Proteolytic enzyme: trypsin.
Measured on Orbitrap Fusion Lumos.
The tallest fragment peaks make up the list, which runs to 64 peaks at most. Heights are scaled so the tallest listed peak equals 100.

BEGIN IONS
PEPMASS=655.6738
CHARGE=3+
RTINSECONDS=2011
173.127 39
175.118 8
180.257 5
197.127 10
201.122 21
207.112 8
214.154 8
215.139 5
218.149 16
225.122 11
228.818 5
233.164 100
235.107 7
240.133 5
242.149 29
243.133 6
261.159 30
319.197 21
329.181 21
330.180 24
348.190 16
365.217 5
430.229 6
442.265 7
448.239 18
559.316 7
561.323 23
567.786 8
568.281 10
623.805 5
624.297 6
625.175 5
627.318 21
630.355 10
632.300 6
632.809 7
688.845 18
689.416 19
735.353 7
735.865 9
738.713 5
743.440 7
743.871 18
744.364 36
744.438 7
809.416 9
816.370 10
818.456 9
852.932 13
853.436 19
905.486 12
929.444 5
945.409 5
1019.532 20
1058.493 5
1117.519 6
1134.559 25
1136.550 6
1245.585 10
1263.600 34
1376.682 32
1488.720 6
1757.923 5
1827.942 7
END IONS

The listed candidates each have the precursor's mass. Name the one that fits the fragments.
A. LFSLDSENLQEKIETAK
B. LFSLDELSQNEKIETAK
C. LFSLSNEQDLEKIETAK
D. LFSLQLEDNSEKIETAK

Answer D: LFSLQLEDNSEKIETAK. Matched b and y ions per candidate: 10 for A, 10 for B, 10 for C and 18 for D.

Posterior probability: 0.99
What each peak is:
201.122,y2-NH3
207.112,int(FS-CO)
214.154,int(LQ-CO)
215.139,int(LE-CO)
218.149,y2
225.122,int(LE-H2O)
233.164,a2
235.107,int(FS)
242.149,int(LQ)
243.133,int(LE)
261.159,b2
319.197,y3
329.181,int(SLQ)
330.180,b3-H2O
348.190,b3
430.229,y4-H2O
442.265,int(SLQL)
448.239,y4
561.323,y5
567.786,y10++
632.300,y11++
688.845,y12++
689.416,y6
743.871,y13-H2O++
744.364,y13-NH3++
809.416,y14++
818.456,y7
852.932,y15++
853.436,y15++ M+1
905.486,y8
1019.532,y9
1134.559,y10
1245.585,y11-H2O
1263.600,y11
1376.682,y12